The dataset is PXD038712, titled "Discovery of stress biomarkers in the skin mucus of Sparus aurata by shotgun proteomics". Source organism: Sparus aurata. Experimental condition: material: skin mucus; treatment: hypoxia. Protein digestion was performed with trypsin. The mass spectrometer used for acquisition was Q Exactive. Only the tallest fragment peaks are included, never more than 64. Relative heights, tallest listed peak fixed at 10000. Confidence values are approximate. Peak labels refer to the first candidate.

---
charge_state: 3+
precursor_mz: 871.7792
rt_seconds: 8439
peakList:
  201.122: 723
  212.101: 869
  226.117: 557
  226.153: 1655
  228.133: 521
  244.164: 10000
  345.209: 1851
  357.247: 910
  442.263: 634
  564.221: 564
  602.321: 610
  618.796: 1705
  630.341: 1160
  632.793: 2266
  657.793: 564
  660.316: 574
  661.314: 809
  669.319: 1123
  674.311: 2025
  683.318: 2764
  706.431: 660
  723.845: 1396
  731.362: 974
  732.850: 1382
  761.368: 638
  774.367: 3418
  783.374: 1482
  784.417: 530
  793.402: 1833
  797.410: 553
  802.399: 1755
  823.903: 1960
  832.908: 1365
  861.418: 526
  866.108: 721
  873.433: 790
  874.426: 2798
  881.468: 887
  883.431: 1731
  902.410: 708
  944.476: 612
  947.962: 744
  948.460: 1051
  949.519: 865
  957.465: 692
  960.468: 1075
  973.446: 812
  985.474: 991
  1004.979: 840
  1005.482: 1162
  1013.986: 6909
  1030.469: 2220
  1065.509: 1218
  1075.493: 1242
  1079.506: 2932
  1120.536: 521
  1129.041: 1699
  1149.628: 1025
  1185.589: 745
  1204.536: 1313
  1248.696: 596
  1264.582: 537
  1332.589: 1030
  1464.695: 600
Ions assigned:
244.164 → y2
357.247 → y3
949.519 → y9
1149.628 → y11
1248.696 → y12
564.221 → b4
902.410 → b7
973.446 → b8
1030.469 → b9
1264.582 → b11
632.793 → b11(2+)
683.318 → b12(2+)
1464.695 → b13
732.850 → b13(2+)
783.374 → b14(2+)
832.908 → b15(2+)
883.431 → b16(2+)
985.474 → b18(2+)
1013.986 → b19(2+)
1079.506 → b20(2+)
1129.041 → b21(2+)
1185.589 → b22(2+)
226.153 → y2-18
674.311 → b12-18(2+)
723.845 → b13-18(2+)
823.903 → b15-18(2+)
874.426 → b16-18(2+)
947.962 → b17-18(2+)
948.460 → b17-17(2+)
1004.979 → b19-18(2+)
1005.482 → b19-17(2+)
1120.536 → b21-17(2+)
866.108 → precursor-17(3+)
201.122 → int(TV)
226.117 → int(AGP)
Top candidate: C[+39.9949]TYRPIQAGPHTVTVTFGGMVIPK (moderate, 70%)